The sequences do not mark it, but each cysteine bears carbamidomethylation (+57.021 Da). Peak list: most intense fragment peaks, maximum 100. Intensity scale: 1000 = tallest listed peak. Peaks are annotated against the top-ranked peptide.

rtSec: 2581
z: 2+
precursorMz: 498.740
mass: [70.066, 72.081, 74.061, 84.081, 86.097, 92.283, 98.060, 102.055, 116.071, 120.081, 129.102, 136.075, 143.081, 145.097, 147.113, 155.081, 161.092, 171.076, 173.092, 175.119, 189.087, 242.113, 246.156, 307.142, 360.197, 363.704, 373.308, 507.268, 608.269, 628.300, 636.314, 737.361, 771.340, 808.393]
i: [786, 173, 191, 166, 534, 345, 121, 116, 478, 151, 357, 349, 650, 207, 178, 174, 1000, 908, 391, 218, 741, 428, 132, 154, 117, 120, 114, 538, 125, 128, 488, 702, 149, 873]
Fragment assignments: 175.12: y1; 246.16: y2; 360.20: y3; 507.27: y4; 636.31: y5; 737.36: y6; 808.39: y7; 189.09: b2; 171.08: b2-H2O; 242.11: b3-H2O; 161.09: a2; 145.10: internal-TA-CO; 155.08: internal-TA-H2O; 173.09: internal-TA; 74.06: immonium T; 102.06: immonium E; 120.08: immonium F
Peptide: STATEFNAR (0.99)
Chemical formula: C41H65N13O16 | Calculated mass: 995.4672 Da | Bonds covered: 7 of 8 | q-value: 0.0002 | Protein: Glutamate dehydrogenase (GDH_2, B8C1E2) | Location: 471-479 | Neutral mass: 995.465 Da | Order not shown by the fragments: S1-T2

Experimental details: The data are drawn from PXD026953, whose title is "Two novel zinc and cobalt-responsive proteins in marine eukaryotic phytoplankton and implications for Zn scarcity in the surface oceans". Enzymatic digestion was performed using trypsin. Acquisition instrument: Q Exactive.